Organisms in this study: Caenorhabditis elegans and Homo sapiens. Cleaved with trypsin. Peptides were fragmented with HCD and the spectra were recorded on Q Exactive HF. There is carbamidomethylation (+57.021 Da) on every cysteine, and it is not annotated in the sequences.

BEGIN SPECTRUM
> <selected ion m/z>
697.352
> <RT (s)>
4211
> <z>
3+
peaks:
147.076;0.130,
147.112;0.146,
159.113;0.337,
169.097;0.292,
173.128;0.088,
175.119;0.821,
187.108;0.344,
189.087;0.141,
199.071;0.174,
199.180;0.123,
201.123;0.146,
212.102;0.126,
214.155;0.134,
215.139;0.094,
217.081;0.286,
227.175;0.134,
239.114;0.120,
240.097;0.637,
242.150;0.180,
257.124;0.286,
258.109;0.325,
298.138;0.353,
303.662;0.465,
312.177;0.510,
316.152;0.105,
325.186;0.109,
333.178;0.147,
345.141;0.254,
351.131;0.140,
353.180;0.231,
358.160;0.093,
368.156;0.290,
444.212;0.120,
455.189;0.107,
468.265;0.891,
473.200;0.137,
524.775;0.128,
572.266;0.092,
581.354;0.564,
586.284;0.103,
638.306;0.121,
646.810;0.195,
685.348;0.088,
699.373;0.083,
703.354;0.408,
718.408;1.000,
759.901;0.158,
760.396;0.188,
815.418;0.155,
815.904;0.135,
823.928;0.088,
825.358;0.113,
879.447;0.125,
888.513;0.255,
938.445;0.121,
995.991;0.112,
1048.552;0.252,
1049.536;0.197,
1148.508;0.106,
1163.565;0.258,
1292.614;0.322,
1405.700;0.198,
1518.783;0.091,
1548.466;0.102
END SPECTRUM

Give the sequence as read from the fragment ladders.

The neutral mass is 2089.034 Da for the 3+ precursor at m/z 697.352.

From a start of water plus a proton (19.018), the y ions read from the C-terminal end:
y1 175.119: +156.101 = R
y2 312.177: +137.058 = H
y 468.265: +156.088 = tentatively R, or G + V, order unknown
y 581.354: +113.089 = L/I
y 718.408: +137.054 = H
y 888.513: +170.105 = tentatively A + V, or G + L/I, order unknown
y 1048.552: +160.039 = C(+57.02)
y 1163.565: +115.013 = D
y 1292.614: +129.049 = E
y 1405.700: +113.086 = L/I
y 1518.783: +113.083 = L/I
End of the y ladder to MH+: 571.26 = unidentified residues

b fragments, read from the N-terminus, starting with one proton (1.007):
b2 187.108: +186.101 = tentatively S + V, order unknown
b3 316.152: +129.044 = E
b4 444.212: +128.060 = Q
b5 572.266: +128.054 = Q
b6 685.348: +113.082 = L/I

From these steps alone: <gap 186.101>EQQLLEDC<gap 170.105>HL<gap 156.088>HR. Each L may be isoleucine.

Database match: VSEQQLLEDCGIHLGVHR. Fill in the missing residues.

186.101 Da is VS, whose residues add up to 186.100.
170.105 Da is GI, whose residues add up to 170.106.
156.088 Da is GV, whose residues add up to 156.090.
Calculated mass 2089.037 Da; observed 2089.034 Da.

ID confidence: 99%
Fragment assignments:
y1	175.119
y2	312.177
y4	468.265
y5	581.354
y6	718.408
y8	888.513
y9	1048.552
y9^2+	524.775
y10	1163.565
y11	1292.614
y11^2+	646.810
y12	1405.700
y12^2+	703.354
y13	1518.783
y13^2+	759.901
y14^2+	823.928
y17^2+	995.991
b2	187.108
b3	316.152
b4	444.212
b5	572.266
b6	685.348
y11-NH3^2+	638.306
y14-NH3^2+	815.418
y15-NH3^2+	879.447
b2-H2O	169.097
b3-H2O	298.138
a2	159.113
internal-SE-CO	189.087
internal-SE-H2O	199.071
internal-LL-CO	199.180
internal-QL-CO	214.155
internal-SE	217.081
internal-LL	227.175
internal-EQ-H2O	240.097
internal-QL	242.150
internal-QQ	257.124
internal-EQ	258.109
internal-SEQ	345.141
internal-LED	358.160
internal-SEQQ	473.200
y13^2+ M+1	760.396